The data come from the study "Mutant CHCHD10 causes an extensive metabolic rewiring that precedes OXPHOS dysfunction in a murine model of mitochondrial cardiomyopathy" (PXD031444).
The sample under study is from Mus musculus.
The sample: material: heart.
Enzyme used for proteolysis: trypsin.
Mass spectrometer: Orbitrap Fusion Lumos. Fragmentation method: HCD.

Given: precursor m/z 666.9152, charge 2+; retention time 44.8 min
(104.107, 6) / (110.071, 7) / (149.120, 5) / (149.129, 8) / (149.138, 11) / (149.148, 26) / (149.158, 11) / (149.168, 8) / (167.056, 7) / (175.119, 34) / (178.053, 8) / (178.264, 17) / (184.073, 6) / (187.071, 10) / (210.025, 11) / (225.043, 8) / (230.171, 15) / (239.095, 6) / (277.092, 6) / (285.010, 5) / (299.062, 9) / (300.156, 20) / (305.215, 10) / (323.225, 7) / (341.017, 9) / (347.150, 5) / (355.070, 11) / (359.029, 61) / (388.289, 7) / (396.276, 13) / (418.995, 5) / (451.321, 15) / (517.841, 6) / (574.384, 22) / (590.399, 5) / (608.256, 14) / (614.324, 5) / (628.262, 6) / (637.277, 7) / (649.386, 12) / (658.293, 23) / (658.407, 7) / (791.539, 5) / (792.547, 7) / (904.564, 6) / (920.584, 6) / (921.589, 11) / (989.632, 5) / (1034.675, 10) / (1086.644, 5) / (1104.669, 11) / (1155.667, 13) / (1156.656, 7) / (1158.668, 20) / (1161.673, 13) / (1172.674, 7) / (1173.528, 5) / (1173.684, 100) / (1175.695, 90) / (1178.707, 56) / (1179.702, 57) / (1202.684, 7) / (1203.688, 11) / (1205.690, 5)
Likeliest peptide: GELLEAIK[TMTpro]R (70%)
Measured neutral mass: 1331.816 Da
Fragment ions: 175.119 y1+, 791.539 y4+, 396.276 y4++, 920.584 y5+, 187.071 b2+, 300.156 b3+, 590.399 y2-NH3+, 305.215 intact tag